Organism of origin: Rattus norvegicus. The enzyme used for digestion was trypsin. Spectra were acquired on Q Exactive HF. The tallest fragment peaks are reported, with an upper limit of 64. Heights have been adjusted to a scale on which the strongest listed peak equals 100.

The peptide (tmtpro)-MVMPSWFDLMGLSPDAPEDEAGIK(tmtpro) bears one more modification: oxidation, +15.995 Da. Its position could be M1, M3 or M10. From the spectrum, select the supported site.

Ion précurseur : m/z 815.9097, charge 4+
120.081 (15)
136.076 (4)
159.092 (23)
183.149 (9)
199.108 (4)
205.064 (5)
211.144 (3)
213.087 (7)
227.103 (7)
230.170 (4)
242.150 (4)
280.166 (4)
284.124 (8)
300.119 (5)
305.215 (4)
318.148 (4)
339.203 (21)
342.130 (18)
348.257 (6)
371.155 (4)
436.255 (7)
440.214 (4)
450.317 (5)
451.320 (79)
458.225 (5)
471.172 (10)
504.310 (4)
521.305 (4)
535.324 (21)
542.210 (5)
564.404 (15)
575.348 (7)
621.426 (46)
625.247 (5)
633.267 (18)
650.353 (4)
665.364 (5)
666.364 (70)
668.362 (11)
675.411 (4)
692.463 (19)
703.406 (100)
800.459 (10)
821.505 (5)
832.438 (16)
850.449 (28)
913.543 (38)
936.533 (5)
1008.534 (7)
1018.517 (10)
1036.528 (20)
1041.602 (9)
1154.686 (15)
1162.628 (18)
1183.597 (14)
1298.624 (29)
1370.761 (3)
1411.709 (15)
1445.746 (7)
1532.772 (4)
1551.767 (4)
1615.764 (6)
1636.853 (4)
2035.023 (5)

Modification site M10, peptide (tmtpro)-MVMPSWFDLM(ox)GLSPDAPEDEAGIK(tmtpro). The signal assigned to b3+ at 666.364, b5+ at 850.449 and b8+ at 1298.624 is compatible with M10 and not with M3. Take b3+ at 666.364, b5+ at 850.449 and b8+ at 1298.624: this evidence fits M10 and not M1.

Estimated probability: 0.99
Fragment annotation:
- imm. F, 120.081
- imm. W, 159.092
- internal-PE-CO, 199.108
- internal-M(ox)G, 205.064
- internal-PD, 213.087
- internal-PE, 227.103
- internal-AGI, 242.150
- internal-PDA, 284.124
- internal-SPD, 300.119
- tag ion, 305.215
- internal-LM(ox)G, 318.148
- internal-PED, 342.130
- internal-SPDA, 371.155
- b1+, 436.255
- y1+, 451.320
- internal-PEDE, 471.172
- b2+, 535.324
- internal-PEDEA, 542.210
- y2+, 564.404
- y3+, 621.426
- internal-PDAPED, 625.247
- internal-PSWFD, 633.267
- b3+, 666.364
- y4+, 692.463
- y5+, 821.505
- b5-H2O+, 832.438
- b5+, 850.449
- y6+, 936.533
- a6+, 1008.534
- b6-H2O+, 1018.517
- b6+, 1036.528
- y8+, 1162.628
- b7+, 1183.597
- b8+, 1298.624
- b9+, 1411.709
- y11+, 1445.746
- y12+, 1532.772
- b11-CH4SO+, 1551.767
- b11+, 1615.764